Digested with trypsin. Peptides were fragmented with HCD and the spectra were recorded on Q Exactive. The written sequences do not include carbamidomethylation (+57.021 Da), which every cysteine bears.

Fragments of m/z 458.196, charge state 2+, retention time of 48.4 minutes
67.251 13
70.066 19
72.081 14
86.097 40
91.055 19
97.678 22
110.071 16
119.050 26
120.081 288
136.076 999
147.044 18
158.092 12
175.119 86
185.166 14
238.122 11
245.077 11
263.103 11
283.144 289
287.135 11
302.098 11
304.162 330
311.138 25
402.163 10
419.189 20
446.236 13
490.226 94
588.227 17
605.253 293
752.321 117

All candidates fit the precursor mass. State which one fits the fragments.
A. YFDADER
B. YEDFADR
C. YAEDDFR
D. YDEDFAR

A, sequence YFDADER. Matched b and y ions: 7 for A, 2 for B, 2 for C and 2 for D.

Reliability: 99%
Labelled peaks: imm(F) = 120.081, imm(Y) = 136.076, y1-NH3 = 158.092, y1 = 175.119, internal DE = 245.077, internal FD = 263.103, a2 = 283.144, y2-NH3 = 287.135, internal DAD = 302.098, y2 = 304.162, b2 = 311.138, y3-NH3 = 402.163, y3 = 419.189, y4 = 490.226, y5-NH3 = 588.227, y5 = 605.253, y6 = 752.321